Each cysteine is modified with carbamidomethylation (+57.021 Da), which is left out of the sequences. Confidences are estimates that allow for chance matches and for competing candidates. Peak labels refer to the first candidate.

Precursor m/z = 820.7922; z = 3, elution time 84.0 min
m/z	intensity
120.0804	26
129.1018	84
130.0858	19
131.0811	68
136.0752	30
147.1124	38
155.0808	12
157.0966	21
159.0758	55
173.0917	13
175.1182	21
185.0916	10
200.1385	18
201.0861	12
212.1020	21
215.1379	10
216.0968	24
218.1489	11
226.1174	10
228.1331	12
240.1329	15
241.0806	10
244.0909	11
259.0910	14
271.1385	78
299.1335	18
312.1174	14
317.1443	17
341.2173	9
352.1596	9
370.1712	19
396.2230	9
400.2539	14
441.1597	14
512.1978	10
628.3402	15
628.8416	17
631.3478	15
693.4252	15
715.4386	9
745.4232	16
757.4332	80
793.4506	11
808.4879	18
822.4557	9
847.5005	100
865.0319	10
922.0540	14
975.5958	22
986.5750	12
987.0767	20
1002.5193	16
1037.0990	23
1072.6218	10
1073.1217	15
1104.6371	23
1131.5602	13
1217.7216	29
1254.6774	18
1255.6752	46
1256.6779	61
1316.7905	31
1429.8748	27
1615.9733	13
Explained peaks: 147.1124 y1, 400.2539 y4, 693.4252 y7, 847.5005 y9, 975.5958 y10, 1104.6371 y11, 1217.7216 y12, 1316.7905 y13, 1429.8748 y14, 715.4386 y14^2, 1615.9733 y16, 808.4879 y16^2, 865.0319 y17^2, 922.0540 y18^2, 986.5750 y19^2, 1037.0990 y20^2, 1072.6218 y21^2, 159.0758 b2, 216.0968 b3, 317.1443 b4, 129.1018 y1-H2O, 130.0858 y1-NH3, 299.1335 b4-H2O, 370.1712 b5-H2O, 131.0811 a2, 155.0808 int PG, 157.0966 int VG, 173.0917 int TA, 200.1385 int NL-CO, 228.1331 int NL, 244.0909 int EN, 987.0767 y19^2 isotope, 1073.1217 y21^2 isotope
Assignment: SAGTATENLSVIVLEKPGPPVGPVK
Estimated probability: 99%
Modified residues: none
Formula: C110H186N28O35
Calculated mass: 2459.3635 Da
Error: -3.6 ppm
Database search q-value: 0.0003
Source protein: Titin (Ttn, A2ASS6)
Observed mass: 2459.355 Da
Cleavage: one end was not made by the enzyme
Order not shown by the fragments: S1-A2, S10-V11, P17-G18, P19-V21, G22-V24

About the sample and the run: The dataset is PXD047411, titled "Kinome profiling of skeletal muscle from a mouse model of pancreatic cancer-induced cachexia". Source organism: Mus musculus. Sample details: strain: C57BL/6J; material: quadriceps muscle; extract: multiplexed kinase inhibitor bead enrichment. Digestion protease: trypsin. Fragmentation by HCD; spectra measured on Q Exactive HF.